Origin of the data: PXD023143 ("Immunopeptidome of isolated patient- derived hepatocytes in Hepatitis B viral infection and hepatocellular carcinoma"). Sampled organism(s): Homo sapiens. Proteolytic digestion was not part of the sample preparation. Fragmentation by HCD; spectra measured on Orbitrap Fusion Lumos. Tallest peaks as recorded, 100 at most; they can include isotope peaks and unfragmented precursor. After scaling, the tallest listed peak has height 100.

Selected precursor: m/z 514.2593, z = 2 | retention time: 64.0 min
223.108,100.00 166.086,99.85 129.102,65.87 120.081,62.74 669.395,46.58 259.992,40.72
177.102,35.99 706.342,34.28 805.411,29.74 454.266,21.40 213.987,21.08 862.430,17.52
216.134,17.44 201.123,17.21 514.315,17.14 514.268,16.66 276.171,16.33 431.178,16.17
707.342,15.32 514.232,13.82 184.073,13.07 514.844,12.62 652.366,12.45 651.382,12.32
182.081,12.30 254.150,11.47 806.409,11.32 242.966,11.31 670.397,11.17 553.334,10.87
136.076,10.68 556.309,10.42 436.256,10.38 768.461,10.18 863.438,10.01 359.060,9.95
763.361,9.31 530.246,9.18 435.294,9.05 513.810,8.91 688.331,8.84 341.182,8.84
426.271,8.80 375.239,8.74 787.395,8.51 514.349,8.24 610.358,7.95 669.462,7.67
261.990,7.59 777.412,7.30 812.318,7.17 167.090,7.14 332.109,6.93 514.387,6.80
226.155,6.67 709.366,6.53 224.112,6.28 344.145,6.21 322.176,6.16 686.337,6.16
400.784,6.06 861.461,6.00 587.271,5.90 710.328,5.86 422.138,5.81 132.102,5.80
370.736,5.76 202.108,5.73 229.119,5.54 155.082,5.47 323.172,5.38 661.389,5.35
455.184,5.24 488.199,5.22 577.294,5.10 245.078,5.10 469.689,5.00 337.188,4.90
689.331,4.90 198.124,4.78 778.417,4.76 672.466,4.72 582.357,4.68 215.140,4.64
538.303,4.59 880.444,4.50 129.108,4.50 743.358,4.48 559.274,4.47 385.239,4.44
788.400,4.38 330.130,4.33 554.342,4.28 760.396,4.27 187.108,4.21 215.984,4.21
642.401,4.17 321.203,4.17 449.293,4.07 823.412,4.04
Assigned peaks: y1 +F (166.086), y2 +G (223.108), y3 +V (322.176), y8 (880.444), b2 +FK (276.171), b3 +V (375.239), b5 +SD (577.294), b6 +E (706.342), b7 +V (805.411), b8 +G (862.430), b6-H2O (688.331), b7-H2O (787.395), a7 (777.412), int(SDE) (332.109), int(DEV) (344.145), int(VSDE) (431.178), imm F (120.081), y1 iso1 (167.090), y2 iso1 (224.112), b6-H2O iso1 (689.331), b6 iso1 (707.342), a7 iso1 (778.417), b7-H2O iso1 (788.400), b7 iso1 (806.409), b8 iso1 (863.438)
Peptide: FKVSDEVGF (0.99)
Formula: C48H70N10O15
Calculated mass: 1026.5022 Da
Error: +1.8 ppm
Bonds covered: 7 of 8
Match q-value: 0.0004
Source protein: Phosphofurin acidic cluster sorting protein 1 (PACS1, Q6VY07)
Location: 341-349
Neutral mass: 1026.504 Da